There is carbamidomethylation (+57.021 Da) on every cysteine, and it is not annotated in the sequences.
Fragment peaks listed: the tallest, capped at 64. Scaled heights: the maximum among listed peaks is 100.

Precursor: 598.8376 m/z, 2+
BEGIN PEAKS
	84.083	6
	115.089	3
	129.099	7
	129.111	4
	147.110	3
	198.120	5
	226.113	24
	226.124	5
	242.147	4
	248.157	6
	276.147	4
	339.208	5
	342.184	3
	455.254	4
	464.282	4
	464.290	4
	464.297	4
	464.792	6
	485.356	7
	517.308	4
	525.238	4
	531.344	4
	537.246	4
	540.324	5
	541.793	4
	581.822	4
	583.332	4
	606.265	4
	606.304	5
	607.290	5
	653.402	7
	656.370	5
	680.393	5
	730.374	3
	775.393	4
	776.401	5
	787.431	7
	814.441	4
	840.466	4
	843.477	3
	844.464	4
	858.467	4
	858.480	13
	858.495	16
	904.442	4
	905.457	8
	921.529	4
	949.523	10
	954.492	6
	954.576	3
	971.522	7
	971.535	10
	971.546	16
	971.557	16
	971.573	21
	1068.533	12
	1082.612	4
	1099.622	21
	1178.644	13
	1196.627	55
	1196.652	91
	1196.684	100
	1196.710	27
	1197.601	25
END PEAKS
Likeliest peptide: PQLANRPTATK (99%)
Modified residues: none | Formula: C51H89N17O16 | Theoretical neutral mass: 1195.6673 Da | Error: -5.6 ppm | Bond coverage: 6 of 10 | Measured neutral mass: 1195.661 Da | Termini: one end was not made by the enzyme | Order not fixed by the main ion series: N5-R6, P7-A9, T10-K11
Identified fragments:
| m/z | ion |
|---|---|
| 198.120 | a2 |
| 248.157 | y2 |
| 339.208 | b3 |
| 541.793 | y10-NH3++ |
| 656.370 | y6-NH3 |
| 680.393 | b6 |
| 787.431 | y7 |
| 840.466 | y8-H2O |
| 858.480 | y8 |
| 921.529 | a9 |
| 949.523 | b9 |
| 971.557 | y9 |
| 1082.612 | y10-NH3 |
| 1099.622 | y10 |

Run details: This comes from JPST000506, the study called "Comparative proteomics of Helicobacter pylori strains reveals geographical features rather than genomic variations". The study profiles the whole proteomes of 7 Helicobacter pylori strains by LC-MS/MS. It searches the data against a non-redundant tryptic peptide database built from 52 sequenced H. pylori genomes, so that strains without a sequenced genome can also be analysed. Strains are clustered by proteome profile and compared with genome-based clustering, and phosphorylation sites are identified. The sample: organism: Helicobacter pylori. The proteins were cleaved with trypsin.